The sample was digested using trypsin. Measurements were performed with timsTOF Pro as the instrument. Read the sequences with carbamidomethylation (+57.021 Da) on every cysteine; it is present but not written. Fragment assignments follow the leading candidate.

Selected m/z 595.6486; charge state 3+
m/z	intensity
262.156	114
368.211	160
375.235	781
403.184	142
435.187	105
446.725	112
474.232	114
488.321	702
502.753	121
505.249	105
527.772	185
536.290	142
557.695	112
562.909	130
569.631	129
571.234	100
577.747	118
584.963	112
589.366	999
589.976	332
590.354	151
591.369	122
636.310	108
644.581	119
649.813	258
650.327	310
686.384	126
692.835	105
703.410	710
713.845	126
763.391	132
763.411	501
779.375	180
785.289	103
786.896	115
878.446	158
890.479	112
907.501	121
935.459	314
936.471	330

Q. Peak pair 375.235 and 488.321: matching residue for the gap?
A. A residue mass of 113.084, that of leucine or isoleucine (L/I), matches the observed gap of 113.086.

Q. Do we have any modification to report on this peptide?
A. Yes, deamidation on N9.

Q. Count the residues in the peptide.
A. A total of 17 residues.

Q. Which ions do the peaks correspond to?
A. 375.235 y3, 488.321 y4, 589.366 y5, 703.410 y6, 907.501 y8, 786.896 y15++, 536.290 b5, 650.327 b7, 763.411 b8, 878.446 b9, 935.459 b10, 686.384 y6-NH3, 890.479 y8-NH3, 589.976 precursor-NH3+++

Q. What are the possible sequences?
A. VIEHGGGIN[+0.9840]GFNTIISR - very high

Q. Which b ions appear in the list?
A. b5, b7, b8, b9 and b10.

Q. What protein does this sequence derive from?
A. CubicO group peptidase, beta-lactamase class C family (SAMN05444388_11120, A0A1M5T7T5), residues 313 to 329.

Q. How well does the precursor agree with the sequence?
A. Computed m/z 595.6478, giving +1.3 ppm error.

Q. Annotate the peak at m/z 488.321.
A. m/z 488.321 = y4; the last 4 residues (IISR), charge 1+.